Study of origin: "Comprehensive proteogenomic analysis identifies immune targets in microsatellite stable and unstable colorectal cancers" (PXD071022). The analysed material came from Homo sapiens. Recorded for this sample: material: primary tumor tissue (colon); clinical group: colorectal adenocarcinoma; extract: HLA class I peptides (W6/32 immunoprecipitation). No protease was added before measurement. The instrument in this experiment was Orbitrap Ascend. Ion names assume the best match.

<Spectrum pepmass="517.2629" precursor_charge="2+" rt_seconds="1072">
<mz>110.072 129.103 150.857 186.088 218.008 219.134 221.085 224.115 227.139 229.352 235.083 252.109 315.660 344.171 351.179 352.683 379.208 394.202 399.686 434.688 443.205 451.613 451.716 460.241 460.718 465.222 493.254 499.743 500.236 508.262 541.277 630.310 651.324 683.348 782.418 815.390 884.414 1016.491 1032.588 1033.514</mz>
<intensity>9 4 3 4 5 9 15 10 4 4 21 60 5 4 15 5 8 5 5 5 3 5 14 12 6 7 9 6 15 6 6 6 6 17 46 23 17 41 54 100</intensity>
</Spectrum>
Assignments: y2 +SL (219.134) | y5 +HGQ (541.277) | y7 +AA (683.348) | y8 +V (782.418) | y9^2+ +H (460.241) | b2 +NH (252.109) | b3 +V (351.179) | b5 +AA (493.254) | b6 +H (630.310) | b6^2+ (315.660) | b7^2+ +G (344.171) | b8 +Q (815.390) | b9^2+ +S (451.716) | b2-NH3 (235.083) | b8-NH3^2+ (399.686) | b9-H2O (884.414) | b9-NH3^2+ (443.205) | a2 (224.115) | parent-H2O^2+ (508.262) | parent (1033.514) | internal-GQ (186.088) | internal-HVAA (379.208) | imm(H) (110.072)
Best candidate: NHVAAHGQSL
How sure: 99%
Formula: C43H68N16O14
Backbone bonds with an ion: 8 of 9
Protein match: Chromosome alignment-maintaining phosphoprotein 1 (CHAMP1, Q96JM3)
Protein positions: 755-764
Taxon: Homo sapiens